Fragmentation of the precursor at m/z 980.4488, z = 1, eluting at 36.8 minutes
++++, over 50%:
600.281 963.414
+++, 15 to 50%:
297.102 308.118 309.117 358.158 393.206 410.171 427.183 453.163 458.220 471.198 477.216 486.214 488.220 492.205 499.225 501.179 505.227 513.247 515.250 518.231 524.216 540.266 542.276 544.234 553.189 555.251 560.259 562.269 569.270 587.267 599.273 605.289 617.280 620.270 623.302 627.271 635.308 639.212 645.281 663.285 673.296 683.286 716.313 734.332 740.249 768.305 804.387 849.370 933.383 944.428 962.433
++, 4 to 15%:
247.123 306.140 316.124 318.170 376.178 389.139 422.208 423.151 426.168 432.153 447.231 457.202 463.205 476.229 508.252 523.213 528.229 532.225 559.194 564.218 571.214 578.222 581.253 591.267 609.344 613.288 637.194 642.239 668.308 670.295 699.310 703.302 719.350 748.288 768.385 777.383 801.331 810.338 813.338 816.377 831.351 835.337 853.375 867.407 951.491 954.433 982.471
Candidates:
1) EEVFGTADL (confidence 99%)
Modified residues: none; Molecular formula: C43H65N9O17; Backbone bonds with an ion: 6 of 8; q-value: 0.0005; From protein: DnaJ homolog subfamily C member 9 (DNAJC9, Q8WXX5); Neutral mass: 979.442 Da; Stretches of unproven order: E1-V3
What each peak is: y2 247.123, internal FGT 306.140, y3 318.170, b3 358.158, y5-H2O 458.220, y5 476.229, b4 505.227, b5-H2O 544.234, b5 562.269, y6-H2O 605.289, y6 623.302, a6 635.308, b6-H2O 645.281, b6 663.285, b7-H2O 716.313, b7 734.332, b8-H2O 831.351, b8 849.370, p-H2O 962.433, p-NH3 963.414

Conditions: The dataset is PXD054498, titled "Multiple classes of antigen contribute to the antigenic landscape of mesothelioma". Sample organism: Homo sapiens. The sample: material: pleural effusion cells; clinical group: epithelioid malignant pleural mesothelioma; extract: HLA class I peptides (W6/32 immunoprecipitation). No protease digestion was performed before the peptides were measured. The mass spectrometer was Bruker Daltonics timsTOF series.